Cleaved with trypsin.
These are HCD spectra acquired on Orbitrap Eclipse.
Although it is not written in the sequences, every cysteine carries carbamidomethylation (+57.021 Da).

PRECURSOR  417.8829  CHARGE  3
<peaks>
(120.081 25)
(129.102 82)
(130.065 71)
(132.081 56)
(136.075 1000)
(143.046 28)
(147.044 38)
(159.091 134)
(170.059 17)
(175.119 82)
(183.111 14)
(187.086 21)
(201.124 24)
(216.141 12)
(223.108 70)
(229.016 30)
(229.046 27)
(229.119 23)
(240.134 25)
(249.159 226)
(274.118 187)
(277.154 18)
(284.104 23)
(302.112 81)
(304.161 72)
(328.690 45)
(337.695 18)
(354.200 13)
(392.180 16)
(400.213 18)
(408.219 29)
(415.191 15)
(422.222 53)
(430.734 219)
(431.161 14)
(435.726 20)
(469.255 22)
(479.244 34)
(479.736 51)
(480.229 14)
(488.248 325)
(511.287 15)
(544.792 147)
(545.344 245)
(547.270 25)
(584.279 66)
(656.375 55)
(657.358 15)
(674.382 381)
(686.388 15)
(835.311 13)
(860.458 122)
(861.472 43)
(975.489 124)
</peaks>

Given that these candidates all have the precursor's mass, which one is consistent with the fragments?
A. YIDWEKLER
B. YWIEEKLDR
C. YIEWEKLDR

Candidate A. The matched b and y ions number 12 for A, 2 for B and 5 for C.

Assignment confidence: firm
Labelled peaks: {"imm. Y": 136.08, "imm. W": 159.09, "y1": 175.12, "int. ID-28": 201.12, "int. ID": 229.12, "a2": 249.16, "int. DW-28": 274.12, "b2": 277.15, "int. DW": 302.11, "y2": 304.16, "y5-18^2": 328.69, "y5^2": 337.70, "b3": 392.18, "y6-17^2": 422.22, "y6^2": 430.73, "y7-18^2": 479.24, "y7-17^2": 479.74, "y7^2": 488.25, "y8^2": 544.79, "y4": 545.34, "y5-18": 656.38, "y5-17": 657.36, "y5": 674.38, "y6": 860.46, "y7": 975.49}